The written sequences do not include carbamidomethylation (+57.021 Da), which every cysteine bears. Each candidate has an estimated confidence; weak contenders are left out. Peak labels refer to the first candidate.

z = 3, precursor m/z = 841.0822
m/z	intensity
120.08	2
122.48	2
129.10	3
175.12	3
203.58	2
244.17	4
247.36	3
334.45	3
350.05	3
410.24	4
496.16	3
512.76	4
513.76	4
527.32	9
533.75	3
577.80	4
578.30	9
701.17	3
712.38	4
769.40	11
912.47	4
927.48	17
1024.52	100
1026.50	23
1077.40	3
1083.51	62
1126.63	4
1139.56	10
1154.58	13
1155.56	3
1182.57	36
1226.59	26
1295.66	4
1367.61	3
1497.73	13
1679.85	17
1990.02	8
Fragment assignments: y(1) at 175.12 | y(5) at 712.38 | y(6) at 769.40 | y(8) at 927.48 | y(9) at 1024.52 | y(9)++ at 512.76 | y(10) at 1139.56 | y(11) at 1226.59 | y(21)++ at 1155.56 | b(9) at 1026.50 | b(9)++ at 513.76 | b(10) at 1083.51 | b(11) at 1182.57 | b(12) at 1295.66 | b(14) at 1497.73 | b(5)-H2O at 578.30 | b(10)-NH3++ at 533.75 | a(11) at 1154.58 | imm(F) at 120.08
Match: PNLRDVTDDGVLSDPSAGFINYR, 0.99
Chemical formula: C109H169N31O38; Theoretical neutral mass: 2520.2245 Da; Mass error: +0.1 ppm; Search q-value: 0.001; Residues the ladder does not order: P1-N2, L3-D9, S16-A17, F19-Y22

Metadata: The study's record names Spodoptera frugiperda and Trichoplusia ni. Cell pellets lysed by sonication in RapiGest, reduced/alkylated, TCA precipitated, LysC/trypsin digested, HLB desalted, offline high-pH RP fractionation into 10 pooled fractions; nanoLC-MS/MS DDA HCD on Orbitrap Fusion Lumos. Sample details: strain: High Five; material: cells; extract: tryptic peptides, high pH reversed-phase prefractionated; method: MaxQuant Andromeda peak list, HCD FTMS. The digesting enzyme was trypsin. Charge deconvolution was applied to those fragments whose charge was readable.